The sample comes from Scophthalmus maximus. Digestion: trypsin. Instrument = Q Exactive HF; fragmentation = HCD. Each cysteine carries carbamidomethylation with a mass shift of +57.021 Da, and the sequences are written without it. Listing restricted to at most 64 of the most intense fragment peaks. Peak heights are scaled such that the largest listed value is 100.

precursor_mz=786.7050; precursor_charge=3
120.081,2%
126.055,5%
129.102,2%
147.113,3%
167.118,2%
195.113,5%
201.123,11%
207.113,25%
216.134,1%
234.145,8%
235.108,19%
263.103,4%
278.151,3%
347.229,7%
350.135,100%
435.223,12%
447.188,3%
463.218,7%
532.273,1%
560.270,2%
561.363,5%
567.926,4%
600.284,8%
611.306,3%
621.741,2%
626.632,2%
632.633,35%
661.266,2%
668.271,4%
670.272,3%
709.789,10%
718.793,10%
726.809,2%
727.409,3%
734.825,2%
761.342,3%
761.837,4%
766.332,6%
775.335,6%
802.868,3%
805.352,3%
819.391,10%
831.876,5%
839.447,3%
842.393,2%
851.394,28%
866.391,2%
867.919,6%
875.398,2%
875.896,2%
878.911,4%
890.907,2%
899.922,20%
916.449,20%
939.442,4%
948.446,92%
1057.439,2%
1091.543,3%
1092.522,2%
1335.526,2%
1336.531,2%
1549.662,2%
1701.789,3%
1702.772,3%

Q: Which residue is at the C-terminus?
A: K, lysine.

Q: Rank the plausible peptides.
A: SFDIPPPPM[+15.9949]GPDHDYDTIISK
Reliability: 99%

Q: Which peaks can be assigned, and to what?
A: 120.081 [immonium F]; 129.102 [y1-18]; 147.113 [y1]; 167.118 [internal-PP-28]; 195.113 [internal-PP]; 201.123 [internal-IS]; 207.113 [a2]; 216.134 [y2-18]; 234.145 [y2]; 235.108 [b2]; 263.103 [internal-FD]; 347.229 [y3]; 350.135 [b3]; 435.223 [a4]; 463.218 [b4]; 532.273 [a5]; 560.270 [b5]; 561.363 [y5]; 802.868 [y14^2]; 819.391 [y15-64^2]; 839.447 [y7]; 842.393 [y15-18^2]; 851.394 [y15^2]; 867.919 [y16-64^2]; 890.907 [y16-18^2]; 899.922 [y16^2]; 916.449 [y17-64^2]; 939.442 [y17-18^2]; 948.446 [y17^2]; 1091.543 [y9]; 1701.789 [y15]

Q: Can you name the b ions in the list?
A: b2, b3, b4 and b5.

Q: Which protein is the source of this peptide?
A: Phosphoglycerate mutase (F2P81_020223, A0A6A4S8K2), residues 118 to 138; the same sequence is also encoded elsewhere (other genes: 1).